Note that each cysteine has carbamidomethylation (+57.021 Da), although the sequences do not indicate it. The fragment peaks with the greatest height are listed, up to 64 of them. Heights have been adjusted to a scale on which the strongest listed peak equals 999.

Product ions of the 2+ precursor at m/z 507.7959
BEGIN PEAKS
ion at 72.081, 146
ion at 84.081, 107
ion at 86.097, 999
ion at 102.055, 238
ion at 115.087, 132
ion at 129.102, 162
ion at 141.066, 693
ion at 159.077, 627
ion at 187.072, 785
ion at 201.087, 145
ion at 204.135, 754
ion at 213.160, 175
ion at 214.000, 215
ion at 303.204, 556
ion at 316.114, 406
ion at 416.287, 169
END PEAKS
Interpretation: ADEAIVIVGK - 98%
Chemical formula: C45H79N11O15 | Cleavages seen: 5 of 9 | Neutral mass: 1013.577 Da | Order taken from the database: A1-D2, A4-V6, G9-K10
Assigned peaks: imm. V at 72.081; imm. K-NH3 at 84.081; imm. L/I at 86.097; imm. E at 102.055; y_1-H2O at 129.102; a_2 at 159.077; b_2 at 187.072; internal EA at 201.087; y_2 at 204.135; internal IV at 213.160; y_3 at 303.204; b_3 at 316.114; y_4 at 416.287

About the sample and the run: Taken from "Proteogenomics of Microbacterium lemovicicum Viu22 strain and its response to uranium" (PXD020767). Sample source (organism): Microbacterium sp. LEw-1055. Sample details: strain: Viu22. Protease: trypsin. For these measurements the instrument was Q Exactive HF.